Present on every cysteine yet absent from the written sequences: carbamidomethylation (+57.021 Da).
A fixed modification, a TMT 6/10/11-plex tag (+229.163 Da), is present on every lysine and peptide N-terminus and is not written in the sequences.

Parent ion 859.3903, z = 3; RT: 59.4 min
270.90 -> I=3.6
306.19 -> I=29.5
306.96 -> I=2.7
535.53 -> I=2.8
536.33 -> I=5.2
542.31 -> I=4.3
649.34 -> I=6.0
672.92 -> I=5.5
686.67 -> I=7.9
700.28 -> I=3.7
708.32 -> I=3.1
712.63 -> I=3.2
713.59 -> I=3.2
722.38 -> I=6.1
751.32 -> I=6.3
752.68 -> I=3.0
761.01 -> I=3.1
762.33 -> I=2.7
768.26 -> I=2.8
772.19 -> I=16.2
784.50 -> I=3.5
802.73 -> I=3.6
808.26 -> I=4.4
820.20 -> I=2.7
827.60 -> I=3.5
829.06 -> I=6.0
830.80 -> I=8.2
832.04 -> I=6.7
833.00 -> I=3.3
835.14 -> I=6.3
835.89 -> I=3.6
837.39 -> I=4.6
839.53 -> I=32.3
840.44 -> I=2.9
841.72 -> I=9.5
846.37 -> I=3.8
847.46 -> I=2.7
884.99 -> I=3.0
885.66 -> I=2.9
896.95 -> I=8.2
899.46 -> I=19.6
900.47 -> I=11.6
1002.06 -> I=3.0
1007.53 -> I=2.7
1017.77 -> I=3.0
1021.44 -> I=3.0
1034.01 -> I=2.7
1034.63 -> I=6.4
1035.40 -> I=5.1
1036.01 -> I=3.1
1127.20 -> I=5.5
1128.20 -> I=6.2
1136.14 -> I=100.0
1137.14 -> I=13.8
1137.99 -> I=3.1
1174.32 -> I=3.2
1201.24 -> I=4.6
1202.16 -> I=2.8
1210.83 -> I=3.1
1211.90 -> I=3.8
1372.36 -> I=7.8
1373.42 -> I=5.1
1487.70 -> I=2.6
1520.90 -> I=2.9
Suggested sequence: no reliable match
Precursor neutral mass: 2575.149 Da

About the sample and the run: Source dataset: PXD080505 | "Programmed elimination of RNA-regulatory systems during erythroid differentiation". Organisms in this study: Homo sapiens and Mus musculus. The sample: material: sorted blood reticulocytes; method: TMT multiplexed, SPS-MS3 with FAIMS; fraction: BPRP fraction 08. Digested with trypsin. The peptide ions were fragmented by CID. Fragments were measured at unit resolution, so match them within 0.5 m/z.